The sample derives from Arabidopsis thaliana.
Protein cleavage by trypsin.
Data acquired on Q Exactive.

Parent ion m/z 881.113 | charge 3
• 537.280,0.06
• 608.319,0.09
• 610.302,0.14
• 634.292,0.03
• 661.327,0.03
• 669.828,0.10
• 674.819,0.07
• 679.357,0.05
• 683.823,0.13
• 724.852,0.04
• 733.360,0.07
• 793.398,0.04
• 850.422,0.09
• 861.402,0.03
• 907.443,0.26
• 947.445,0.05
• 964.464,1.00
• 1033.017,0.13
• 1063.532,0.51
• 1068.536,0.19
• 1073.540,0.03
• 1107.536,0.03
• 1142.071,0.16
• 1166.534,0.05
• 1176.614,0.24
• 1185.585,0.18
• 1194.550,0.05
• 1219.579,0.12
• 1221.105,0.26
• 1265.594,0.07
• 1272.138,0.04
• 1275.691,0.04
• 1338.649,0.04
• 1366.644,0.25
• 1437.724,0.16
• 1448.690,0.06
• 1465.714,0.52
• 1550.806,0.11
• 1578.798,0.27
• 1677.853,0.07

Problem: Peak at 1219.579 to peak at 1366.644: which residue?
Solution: That is a gap of 147.065, so it matches phenylalanine (F) (residue mass 147.068).

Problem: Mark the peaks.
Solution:
  964.464 y(11)
  1465.714 b(13)
  1063.532 y(12)
  1578.798 b(14)
  1221.105 y(24)++
  907.443 y(10)
  1366.644 b(12)
  1176.614 y(13)
  1068.536 y(21)++
  1185.585 y(23)++
  1437.724 a(13)
  1142.071 y(22)++
  683.823 b(12)++
  1033.017 y(20)++
  1219.579 b(11)
  1550.806 a(14)
  608.319 y(6)
  850.422 y(9)
  1677.853 b(15)
  733.360 b(13)++
  674.819 b(12)-H2O++
  537.280 y(5)
  1448.690 b(13)-NH3
  947.445 y(11)-NH3
  679.357 y(7)
  793.398 y(8)
  1338.649 a(12)
  1275.691 y(14)
  724.852 b(13)-NH3++

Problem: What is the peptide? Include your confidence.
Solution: VTASFANENREFVIVGGGNAAGYAAR
Chance of being right: 99%
Also possible: n/a

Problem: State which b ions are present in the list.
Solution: b11, b12, b13, b14 and b15.

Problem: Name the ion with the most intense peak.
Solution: m/z 964.464 = y(11); the last 11 residues (GGGNAAGYAAR), charge 1+.

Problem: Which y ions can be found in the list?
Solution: y5, y6, y7, y8, y9, y10, y11, y12, y13, y14, y20, y21, y22, y23 and y24.